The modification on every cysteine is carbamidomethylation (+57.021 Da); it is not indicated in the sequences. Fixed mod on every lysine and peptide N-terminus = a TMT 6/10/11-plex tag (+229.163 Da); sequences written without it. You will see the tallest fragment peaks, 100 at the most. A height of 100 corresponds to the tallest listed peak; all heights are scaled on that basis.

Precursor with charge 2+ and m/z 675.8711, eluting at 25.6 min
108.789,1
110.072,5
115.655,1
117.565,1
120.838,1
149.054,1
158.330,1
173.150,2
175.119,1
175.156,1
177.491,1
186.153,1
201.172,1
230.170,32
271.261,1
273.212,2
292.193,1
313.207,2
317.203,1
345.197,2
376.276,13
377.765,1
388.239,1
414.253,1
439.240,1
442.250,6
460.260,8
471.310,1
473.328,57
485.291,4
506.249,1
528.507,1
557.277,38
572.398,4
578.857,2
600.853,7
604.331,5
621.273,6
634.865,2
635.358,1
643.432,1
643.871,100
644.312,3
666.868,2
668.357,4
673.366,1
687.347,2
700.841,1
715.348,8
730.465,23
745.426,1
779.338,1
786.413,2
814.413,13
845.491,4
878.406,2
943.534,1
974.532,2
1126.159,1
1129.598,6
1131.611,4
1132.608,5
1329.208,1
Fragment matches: 230.170 whole tag | 376.276 y(1) | 442.250 b(2)-CH4SO | 473.328 y(2) | 506.249 b(2) | 557.277 b(3)-CH4SO | 572.398 y(3) | 621.273 b(3) | 643.432 y(4) | 643.871 precursor-CH4SO 2+ | 644.312 b(4)-CH4SO | 666.868 precursor-H2O 2+ | 715.348 b(5)-CH4SO | 730.465 y(5) | 779.338 b(5) | 814.413 b(6)-CH4SO | 845.491 y(6) | 878.406 b(6) | 974.532 y(7)
Possible peptides:
1. M(+15.99)EN(+0.98)SAVPK, probability 99%
Chemical formula: C52[13C]8H101N11[15N]2O19S
Monoisotopic mass: 1349.7266 Da
Precursor error: +0.7 ppm
Bond coverage: 7 of 7
Protein match: Splicing factor 3b, subunit 2 (Predicted), isoform CRA_a (Sf3b2, A6HZ38)
Residues: 396-403
Organism: Rattus norvegicus
Neutral mass: 1349.728 Da
Residues the ladder does not order: none

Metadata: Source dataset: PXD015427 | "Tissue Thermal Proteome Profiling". Organism(s): Rattus norvegicus. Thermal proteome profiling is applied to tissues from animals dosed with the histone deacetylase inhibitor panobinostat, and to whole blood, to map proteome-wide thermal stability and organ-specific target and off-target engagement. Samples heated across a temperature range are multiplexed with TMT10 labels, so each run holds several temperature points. Heated tissue or blood lysates processed with modified SP3, trypsin digestion, TMT10 labelling; shotgun LC-MS/MS on Q Exactive and Orbitrap Fusion Lumos. Digested with trypsin. Which fragmentation method? HCD.